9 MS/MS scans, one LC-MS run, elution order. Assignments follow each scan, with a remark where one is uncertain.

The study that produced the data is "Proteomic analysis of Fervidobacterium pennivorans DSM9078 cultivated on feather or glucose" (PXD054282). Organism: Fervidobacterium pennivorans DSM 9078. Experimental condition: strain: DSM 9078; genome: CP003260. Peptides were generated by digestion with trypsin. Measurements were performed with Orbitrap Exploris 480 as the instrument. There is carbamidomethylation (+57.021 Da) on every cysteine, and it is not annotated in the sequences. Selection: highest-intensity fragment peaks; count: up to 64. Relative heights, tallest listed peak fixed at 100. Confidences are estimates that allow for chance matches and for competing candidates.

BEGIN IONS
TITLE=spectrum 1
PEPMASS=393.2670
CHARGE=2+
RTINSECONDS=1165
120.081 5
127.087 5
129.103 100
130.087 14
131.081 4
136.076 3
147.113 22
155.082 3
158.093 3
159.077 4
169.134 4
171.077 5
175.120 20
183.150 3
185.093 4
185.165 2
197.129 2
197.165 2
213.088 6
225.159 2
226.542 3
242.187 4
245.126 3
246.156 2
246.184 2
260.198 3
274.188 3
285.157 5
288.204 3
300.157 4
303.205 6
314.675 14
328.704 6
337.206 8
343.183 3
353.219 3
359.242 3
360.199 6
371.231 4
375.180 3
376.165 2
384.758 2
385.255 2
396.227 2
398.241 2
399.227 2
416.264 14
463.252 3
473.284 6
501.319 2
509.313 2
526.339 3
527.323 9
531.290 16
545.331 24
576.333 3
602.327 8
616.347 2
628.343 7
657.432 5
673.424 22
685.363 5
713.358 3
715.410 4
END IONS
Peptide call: KNGIIIK
Confidence in the match: low
Next best: n/a
Fragment assignments: y1-H2O 129.10, y1 147.11, y1-NH3 130.09, y6 657.43, y2-H2O 242.19, y2 260.20, b5 526.34, b5-NH3 509.31, b4-NH3 396.23, p-NH3²⁺ 384.76

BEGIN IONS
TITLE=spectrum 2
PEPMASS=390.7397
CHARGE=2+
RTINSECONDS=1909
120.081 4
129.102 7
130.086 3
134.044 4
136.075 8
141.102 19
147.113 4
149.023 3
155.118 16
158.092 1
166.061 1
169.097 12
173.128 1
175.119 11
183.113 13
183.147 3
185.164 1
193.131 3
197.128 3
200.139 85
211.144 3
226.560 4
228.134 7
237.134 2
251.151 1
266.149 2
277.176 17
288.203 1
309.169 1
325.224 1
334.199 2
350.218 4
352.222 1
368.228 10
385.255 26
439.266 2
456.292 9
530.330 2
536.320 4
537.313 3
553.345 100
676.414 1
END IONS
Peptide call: NIPAPIR
Confidence in the match: fairly high
Next best: n/a
Molecular formula: C35H61N11O9 | Precursor error: -0.7 ppm | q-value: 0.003
Fragment assignments: y5 553.35, a2 200.14, y3 385.26, internal-PA-CO 141.10, y5²⁺ 277.18, internal-PA 169.10, y1 175.12, y3-NH3 368.23, y4 456.29, b2 228.13, y5-NH3 536.32, internal-IP 211.14, y4-NH3 439.27, internal-PAP 266.15, y2 288.20, y1-NH3 158.09

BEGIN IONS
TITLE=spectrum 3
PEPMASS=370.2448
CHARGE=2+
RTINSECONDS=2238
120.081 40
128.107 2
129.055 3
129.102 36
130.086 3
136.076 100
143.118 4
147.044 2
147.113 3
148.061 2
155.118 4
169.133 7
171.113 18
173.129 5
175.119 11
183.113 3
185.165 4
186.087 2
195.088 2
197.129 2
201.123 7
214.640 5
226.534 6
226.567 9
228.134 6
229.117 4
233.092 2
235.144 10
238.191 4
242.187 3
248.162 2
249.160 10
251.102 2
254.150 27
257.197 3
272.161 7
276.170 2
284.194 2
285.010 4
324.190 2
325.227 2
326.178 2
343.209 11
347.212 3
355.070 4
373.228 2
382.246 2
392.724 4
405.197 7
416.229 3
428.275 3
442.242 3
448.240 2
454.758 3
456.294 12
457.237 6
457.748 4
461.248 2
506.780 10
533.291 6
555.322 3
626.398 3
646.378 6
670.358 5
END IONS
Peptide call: unassigned

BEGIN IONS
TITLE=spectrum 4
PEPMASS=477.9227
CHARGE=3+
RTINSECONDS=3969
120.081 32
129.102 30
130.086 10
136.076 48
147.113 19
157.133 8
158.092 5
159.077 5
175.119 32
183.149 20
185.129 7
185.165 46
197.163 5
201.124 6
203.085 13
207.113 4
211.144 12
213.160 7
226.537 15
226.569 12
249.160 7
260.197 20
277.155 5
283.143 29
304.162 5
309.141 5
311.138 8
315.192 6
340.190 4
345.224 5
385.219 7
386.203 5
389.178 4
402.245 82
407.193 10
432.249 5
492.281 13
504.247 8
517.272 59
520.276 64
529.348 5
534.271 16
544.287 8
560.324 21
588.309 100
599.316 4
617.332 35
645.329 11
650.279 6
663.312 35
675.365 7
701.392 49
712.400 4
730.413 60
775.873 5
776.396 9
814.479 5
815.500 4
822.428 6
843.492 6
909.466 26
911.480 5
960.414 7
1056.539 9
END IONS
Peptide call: VIYFSFDKGDLK
Confidence in the match: high
Next best: n/a
Molecular formula: C69H102N14O19 | Precursor error: +1.2 ppm | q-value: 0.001
Fragment assignments: Y immonium 136.08, a2 185.17, F immonium 120.08, y1-H2O 129.10, y8 909.47, y2 260.20, y1 147.11, y1-NH3 130.09, y9 1056.54, b2 213.16, y6 675.37, y7 822.43, y4 432.25
Likely interfering peptide: KYDIPIIADGGIR (3+), giving y1 175.12, y3 345.22, y4 402.25, b3 407.19, y5 517.27, b4 520.28, y6 588.31, b5 617.33, y7 701.39, b6 730.41, y8 814.48, b7 843.49

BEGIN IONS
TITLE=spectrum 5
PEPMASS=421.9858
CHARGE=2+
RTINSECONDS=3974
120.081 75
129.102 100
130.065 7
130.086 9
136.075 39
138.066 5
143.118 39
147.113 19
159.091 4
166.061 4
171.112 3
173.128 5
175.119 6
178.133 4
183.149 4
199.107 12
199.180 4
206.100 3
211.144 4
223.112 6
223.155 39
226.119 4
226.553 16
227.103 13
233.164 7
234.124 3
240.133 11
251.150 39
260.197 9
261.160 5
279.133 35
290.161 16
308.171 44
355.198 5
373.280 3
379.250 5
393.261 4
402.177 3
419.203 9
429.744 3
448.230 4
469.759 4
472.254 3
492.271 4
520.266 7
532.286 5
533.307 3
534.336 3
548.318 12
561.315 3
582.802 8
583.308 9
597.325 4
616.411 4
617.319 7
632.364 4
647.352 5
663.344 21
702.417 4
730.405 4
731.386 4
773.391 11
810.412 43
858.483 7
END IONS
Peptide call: no peptide assigned

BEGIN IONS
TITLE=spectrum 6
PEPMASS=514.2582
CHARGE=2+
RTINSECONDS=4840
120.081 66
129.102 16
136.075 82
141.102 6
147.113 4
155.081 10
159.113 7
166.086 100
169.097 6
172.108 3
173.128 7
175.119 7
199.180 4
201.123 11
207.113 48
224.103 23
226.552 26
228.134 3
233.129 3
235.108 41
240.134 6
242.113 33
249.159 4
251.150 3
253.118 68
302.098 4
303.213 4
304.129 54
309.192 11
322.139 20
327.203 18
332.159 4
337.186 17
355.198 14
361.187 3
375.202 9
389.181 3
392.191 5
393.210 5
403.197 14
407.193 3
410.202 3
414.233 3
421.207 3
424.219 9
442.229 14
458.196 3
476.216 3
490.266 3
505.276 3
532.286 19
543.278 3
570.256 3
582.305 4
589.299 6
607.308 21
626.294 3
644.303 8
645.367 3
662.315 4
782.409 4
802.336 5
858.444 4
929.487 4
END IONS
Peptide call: no peptide assigned

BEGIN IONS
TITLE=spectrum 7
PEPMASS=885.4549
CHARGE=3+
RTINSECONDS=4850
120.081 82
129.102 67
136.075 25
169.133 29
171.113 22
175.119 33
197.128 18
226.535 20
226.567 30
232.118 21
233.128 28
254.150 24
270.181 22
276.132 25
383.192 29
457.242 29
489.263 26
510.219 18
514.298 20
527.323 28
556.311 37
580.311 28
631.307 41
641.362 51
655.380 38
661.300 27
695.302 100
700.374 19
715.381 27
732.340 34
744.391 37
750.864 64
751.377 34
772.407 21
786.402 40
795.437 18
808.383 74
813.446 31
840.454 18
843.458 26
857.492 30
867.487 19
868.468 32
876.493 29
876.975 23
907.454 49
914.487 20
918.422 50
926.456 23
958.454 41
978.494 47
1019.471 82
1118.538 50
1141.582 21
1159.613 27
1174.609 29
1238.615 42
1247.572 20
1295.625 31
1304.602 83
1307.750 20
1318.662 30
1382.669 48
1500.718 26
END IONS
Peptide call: unassigned
Several fragments fit a peptide of similar m/z: LSAPVGEVTWAGDWQR (2+), giving y1 175.12, y6 732.34, y7 918.42, y8 1019.47, y9 1118.54, y11 1304.60, y13 1500.72

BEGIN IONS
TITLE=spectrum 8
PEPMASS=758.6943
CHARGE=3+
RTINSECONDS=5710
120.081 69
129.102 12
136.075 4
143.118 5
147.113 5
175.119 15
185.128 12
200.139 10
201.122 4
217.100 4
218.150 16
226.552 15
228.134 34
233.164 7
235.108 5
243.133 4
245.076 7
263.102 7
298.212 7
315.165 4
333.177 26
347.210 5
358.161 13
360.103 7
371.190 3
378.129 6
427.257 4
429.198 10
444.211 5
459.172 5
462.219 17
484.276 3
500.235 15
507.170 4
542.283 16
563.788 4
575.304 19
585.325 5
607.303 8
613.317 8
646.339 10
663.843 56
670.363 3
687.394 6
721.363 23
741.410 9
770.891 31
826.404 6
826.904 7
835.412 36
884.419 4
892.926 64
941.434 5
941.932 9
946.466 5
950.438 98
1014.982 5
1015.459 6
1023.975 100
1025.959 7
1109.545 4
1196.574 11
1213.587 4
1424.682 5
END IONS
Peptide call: not identified

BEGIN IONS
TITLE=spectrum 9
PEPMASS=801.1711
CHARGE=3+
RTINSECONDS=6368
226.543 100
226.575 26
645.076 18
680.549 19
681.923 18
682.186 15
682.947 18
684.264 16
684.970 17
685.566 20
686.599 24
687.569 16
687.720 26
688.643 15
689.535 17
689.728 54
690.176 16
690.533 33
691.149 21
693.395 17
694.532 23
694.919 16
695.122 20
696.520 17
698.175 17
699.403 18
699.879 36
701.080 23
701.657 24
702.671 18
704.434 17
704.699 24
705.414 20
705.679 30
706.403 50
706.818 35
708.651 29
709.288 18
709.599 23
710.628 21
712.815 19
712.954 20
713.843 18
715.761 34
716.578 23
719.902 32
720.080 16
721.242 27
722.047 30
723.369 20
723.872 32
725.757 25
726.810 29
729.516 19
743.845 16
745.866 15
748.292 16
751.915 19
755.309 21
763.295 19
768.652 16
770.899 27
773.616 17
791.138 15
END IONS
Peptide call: unassigned